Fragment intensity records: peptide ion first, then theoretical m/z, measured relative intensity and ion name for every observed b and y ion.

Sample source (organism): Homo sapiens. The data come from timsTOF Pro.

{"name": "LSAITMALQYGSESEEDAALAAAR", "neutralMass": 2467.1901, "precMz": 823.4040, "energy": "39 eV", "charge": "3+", "m_z": [246.156, 272.160, 317.193, 385.245, 388.230, 501.314, 508.754, 572.352, 617.333, 643.389, 688.370, 758.416, 801.454, 834.379, 887.458, 926.440, 929.512, 1016.501, 1092.576, 1099.026, 1103.533, 1149.597, 1232.575, 1319.607, 1539.692], "ab": [63, 46, 59, 28, 48, 100, 54, 46, 29, 60, 37, 70, 46, 39, 30, 34, 35, 28, 22, 43, 18, 31, 12, 27, 30], "assignment": ["y2", "b3", "y3", "b4", "y4", "y5", "y10++", "y6", "b6", "y7", "b7", "y8", "b8", "y16++", "y9", "y18++", "b9", "y10", "b10", "y21++", "y11", "b11", "y12", "y13", "y15"]}

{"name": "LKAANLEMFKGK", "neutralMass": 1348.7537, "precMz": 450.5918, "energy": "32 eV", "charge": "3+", "m_z": [313.223, 332.229, 384.261, 479.298, 498.303, 573.821, 610.338, 611.388, 739.381, 740.430, 852.465], "ab": [78, 67, 63, 85, 58, 8, 50, 63, 55, 100, 77], "assignment": ["b3", "y3", "b4", "y4", "b5", "b10++", "y5", "b6", "y6", "b7", "y7"]}

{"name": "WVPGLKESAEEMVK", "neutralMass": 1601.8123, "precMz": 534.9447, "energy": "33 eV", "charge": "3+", "m_z": [286.155, 635.307, 793.376, 922.419, 1050.514], "ab": [100, 56, 67, 9, 46], "assignment": ["b2", "y5", "y7", "y8", "y9"]}

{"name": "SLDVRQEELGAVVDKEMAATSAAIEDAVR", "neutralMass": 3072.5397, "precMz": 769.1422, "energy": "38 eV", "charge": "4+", "m_z": [479.235, 589.294, 649.341, 702.378, 773.415, 839.409, 844.452, 931.484, 957.464, 985.996, 1123.570], "ab": [93, 100, 70, 87, 48, 8, 64, 71, 28, 10, 28], "assignment": ["b8++", "y5", "b12++", "y6", "y7", "y16++", "y8", "y9", "b8", "b18++", "y22++"]}

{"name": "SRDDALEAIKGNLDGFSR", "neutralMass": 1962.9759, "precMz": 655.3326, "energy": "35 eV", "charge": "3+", "m_z": [466.241, 474.194, 497.259, 545.231, 578.801, 581.268, 589.320, 658.315, 749.878, 787.358, 808.395, 858.395, 865.416, 971.479, 993.511, 1099.574, 1605.823], "ab": [57, 60, 55, 100, 45, 51, 16, 35, 68, 32, 28, 42, 83, 6, 38, 45, 6], "assignment": ["y4", "b4", "y9++", "b5", "b11++", "y5", "y11++", "b6", "b14++", "b7", "y7", "b8", "y8", "b9", "y9", "b10", "y15"]}

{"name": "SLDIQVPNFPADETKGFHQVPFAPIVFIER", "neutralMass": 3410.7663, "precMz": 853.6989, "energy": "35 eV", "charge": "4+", "m_z": [316.150, 429.234, 437.263, 557.293, 564.314, 594.842, 656.361, 873.519, 943.028, 944.556, 1112.555, 1151.105, 1188.678, 1199.631, 1378.713], "ab": [100, 39, 33, 70, 23, 32, 46, 31, 42, 26, 29, 33, 14, 37, 23], "assignment": ["b3", "b4", "y7++", "b5", "y4", "y10++", "b6", "y7", "y16++", "y8", "b20++", "y20++", "y10", "y21++", "y24++"]}

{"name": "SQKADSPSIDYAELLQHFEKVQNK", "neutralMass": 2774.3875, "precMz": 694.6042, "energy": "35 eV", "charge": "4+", "m_z": [261.156, 389.214, 401.190, 488.283, 617.289, 692.391, 756.912, 792.431, 801.374, 873.962, 892.489, 931.476, 1029.485, 1270.690], "ab": [84, 67, 94, 50, 73, 65, 9, 52, 44, 56, 70, 100, 44, 60], "assignment": ["y2", "y3", "b8++", "y4", "b6", "y11++", "y12++", "y13++", "b8", "y14++", "y7", "y15++", "b10", "y10"]}

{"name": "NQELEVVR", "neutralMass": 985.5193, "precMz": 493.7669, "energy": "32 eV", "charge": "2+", "m_z": [243.109, 274.187, 373.256, 502.298, 615.382, 744.425], "ab": [55, 45, 52, 34, 100, 56], "assignment": ["b2", "y2", "y3", "y4", "y5", "y6"]}

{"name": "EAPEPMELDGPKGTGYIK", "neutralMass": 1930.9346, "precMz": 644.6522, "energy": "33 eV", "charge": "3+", "m_z": [638.351, 639.340, 753.387, 817.908, 866.435, 920.520, 1035.547], "ab": [7, 76, 100, 58, 59, 41, 21], "assignment": ["y6", "y12++", "y14++", "y15++", "y16++", "y9", "y10"]}

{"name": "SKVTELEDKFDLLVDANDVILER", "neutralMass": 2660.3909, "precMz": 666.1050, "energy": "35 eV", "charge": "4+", "m_z": [216.134, 416.250, 417.246, 530.330, 545.293, 629.398, 646.822, 658.377, 703.364, 744.425, 759.906, 787.420, 809.440, 816.436, 858.468, 866.954, 902.447, 1044.532], "ab": [50, 34, 36, 80, 37, 57, 49, 11, 81, 82, 54, 26, 65, 14, 100, 31, 16, 47], "assignment": ["b2", "b4", "y3", "y4", "b5", "y5", "b11++", "b6", "b12++", "y6", "b13++", "b7", "b14++", "y14++", "y7", "b15++", "b8", "y9"]}

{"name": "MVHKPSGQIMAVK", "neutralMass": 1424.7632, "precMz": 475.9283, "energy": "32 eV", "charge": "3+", "m_z": [448.259, 496.270, 561.343, 640.336, 737.376, 865.435, 930.508, 1058.603], "ab": [60, 100, 56, 75, 92, 73, 73, 90], "assignment": ["y4", "b4", "y5", "b12++", "b7", "b8", "y9", "y10"]}

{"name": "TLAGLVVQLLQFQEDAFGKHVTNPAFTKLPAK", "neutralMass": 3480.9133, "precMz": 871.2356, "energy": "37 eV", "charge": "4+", "m_z": [456.282, 712.406, 782.477, 1100.081, 1173.616, 1237.645, 1414.758], "ab": [50, 64, 23, 100, 45, 35, 34], "assignment": ["b5", "y13++", "b8", "y20++", "y21++", "y22++", "y25++"]}